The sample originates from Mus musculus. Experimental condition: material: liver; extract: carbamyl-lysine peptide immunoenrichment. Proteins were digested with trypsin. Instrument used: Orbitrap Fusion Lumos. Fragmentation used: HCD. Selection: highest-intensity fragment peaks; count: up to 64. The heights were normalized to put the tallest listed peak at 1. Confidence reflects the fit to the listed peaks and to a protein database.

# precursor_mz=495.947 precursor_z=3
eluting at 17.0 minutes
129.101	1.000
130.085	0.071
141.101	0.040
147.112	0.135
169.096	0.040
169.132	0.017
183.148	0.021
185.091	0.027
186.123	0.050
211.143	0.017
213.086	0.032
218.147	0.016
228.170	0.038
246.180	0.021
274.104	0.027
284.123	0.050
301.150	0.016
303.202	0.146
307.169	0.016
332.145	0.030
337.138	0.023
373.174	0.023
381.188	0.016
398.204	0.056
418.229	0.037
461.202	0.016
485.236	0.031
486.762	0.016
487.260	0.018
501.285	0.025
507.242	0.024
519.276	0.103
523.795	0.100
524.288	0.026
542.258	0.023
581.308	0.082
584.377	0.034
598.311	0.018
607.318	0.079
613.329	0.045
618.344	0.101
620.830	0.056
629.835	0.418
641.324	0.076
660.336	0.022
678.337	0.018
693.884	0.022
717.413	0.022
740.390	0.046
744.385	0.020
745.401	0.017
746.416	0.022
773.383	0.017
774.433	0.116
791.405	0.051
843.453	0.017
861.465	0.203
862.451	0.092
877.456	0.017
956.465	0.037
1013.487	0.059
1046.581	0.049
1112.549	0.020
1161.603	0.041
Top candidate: VKPDK(cam)SGVVTDGVK
Match probability: 0.90
Next best: none found
Measured neutral mass: 1484.819 Da
Order taken from the database: none
Peak assignments: {"129.101": "y1-H2O", "130.085": "y1-NH3", "147.112": "y1", "185.091": "internal PD-CO", "211.143": "b2-NH3", "213.086": "internal PD", "228.170": "b2", "246.180": "y2", "274.104": "internal TDG", "301.150": "internal DK(cam)", "303.202": "y3", "373.174": "internal VTDG", "398.204": "internal PDK(cam)", "418.229": "y4", "485.236": "internal PDK(cam)S", "519.276": "y5", "523.795": "y10++", "542.258": "internal PDK(cam)SG", "581.308": "y11++", "618.344": "y6", "620.830": "b12++", "629.835": "y12++", "641.324": "internal PDK(cam)SGV", "693.884": "y13++", "717.413": "y7", "774.433": "y8", "843.453": "y9-H2O", "861.465": "y9", "1046.581": "y10", "1161.603": "y11"}